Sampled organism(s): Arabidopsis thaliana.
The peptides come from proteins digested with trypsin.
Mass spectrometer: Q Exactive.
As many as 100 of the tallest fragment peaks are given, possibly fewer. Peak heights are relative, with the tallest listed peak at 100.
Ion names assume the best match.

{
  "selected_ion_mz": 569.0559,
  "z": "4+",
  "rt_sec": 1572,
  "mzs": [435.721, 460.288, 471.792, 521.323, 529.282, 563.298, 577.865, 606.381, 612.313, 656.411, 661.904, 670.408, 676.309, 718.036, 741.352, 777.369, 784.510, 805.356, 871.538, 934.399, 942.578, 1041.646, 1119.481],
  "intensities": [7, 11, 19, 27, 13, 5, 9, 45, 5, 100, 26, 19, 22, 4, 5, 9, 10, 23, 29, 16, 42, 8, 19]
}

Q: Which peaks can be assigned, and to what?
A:
y4	460.288
y6 +PV	656.411
y7 +K	784.510
y8 +S	871.538
y9 +A	942.578
y9++	471.792
y10 +V	1041.646
y10++	521.323
y11++ +L	577.865
y12++ +G	606.381
y13++ +Q	670.408
b5	529.282
b6 +M(+15.99)	676.309
b7 +E	805.356
b8 +E	934.399
b10 +QG	1119.481
y13-NH3++	661.904
b6-CH4SO	612.313
b7-CH4SO	741.352

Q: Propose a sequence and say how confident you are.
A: AARETM(+15.99)EEQGLVASKPVAITR
Confidence: 99%

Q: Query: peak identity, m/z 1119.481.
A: m/z 1119.481 is identified as b10, representing the first 10 residues (AARETMEEQG), charge 1+.

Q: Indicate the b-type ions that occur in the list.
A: b5, b6, b7, b8 and b10.